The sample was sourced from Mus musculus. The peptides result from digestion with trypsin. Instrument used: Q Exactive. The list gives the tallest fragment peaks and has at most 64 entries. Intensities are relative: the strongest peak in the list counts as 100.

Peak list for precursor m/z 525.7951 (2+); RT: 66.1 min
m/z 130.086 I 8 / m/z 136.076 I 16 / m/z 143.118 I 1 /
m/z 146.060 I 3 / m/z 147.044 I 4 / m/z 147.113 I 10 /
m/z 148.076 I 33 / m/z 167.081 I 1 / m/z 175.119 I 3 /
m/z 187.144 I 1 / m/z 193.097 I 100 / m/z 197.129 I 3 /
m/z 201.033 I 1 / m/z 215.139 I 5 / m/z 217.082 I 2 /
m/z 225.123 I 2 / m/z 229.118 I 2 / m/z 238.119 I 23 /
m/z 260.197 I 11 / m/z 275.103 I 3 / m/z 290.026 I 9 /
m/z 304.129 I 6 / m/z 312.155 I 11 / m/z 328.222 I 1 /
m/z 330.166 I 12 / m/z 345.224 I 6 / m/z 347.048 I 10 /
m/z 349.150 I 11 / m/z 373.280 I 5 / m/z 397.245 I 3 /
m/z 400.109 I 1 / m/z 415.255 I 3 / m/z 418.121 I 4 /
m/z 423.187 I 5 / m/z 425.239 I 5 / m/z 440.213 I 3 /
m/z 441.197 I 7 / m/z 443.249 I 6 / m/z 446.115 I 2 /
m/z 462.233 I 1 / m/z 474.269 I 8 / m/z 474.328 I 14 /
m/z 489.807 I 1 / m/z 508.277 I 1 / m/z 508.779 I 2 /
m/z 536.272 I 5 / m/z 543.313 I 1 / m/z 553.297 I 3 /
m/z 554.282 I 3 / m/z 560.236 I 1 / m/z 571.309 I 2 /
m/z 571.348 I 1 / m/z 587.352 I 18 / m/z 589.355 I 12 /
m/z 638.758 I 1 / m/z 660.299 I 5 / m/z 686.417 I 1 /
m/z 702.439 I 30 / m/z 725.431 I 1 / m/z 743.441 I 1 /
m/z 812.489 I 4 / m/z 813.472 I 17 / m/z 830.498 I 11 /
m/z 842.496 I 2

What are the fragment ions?
ion	m/z
y1 +K	147.113
y2 +L	260.197
y3 +L	373.280
y4 +T	474.328
y5 +D	589.355
y6 +L	702.439
y7 +Q	830.498
b2 +(cam)-YQ	349.150
b3 +L	462.233
y1-NH3	130.086
y5-H2O	571.348
y7-H2O	812.489
y7-NH3	813.472
b4-NH3	560.236
b5-H2O	660.299
a1	193.097
TL-CO internal	187.144
TL-H2O internal	197.129
TL internal	215.139
DT internal	217.082
LD internal	229.118
LDT-H2O internal	312.155
TLL internal	328.222
LDT internal	330.166
LDTL internal	443.249
imm. Y	136.076

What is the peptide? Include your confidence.
(cam)-YQLDTLLK
Probability correct: 90%

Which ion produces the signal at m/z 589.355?
You are looking at y5 at m/z 589.355, which corresponds to the last 5 residues (DTLLK), charge 1+.

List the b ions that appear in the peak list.
b2 and b3.

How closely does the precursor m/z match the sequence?
Using the theoretical m/z of 525.7951, one obtains an error of -0.1 ppm.

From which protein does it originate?
Nebulin (Neb, A0A571BF58), residues 650 to 657.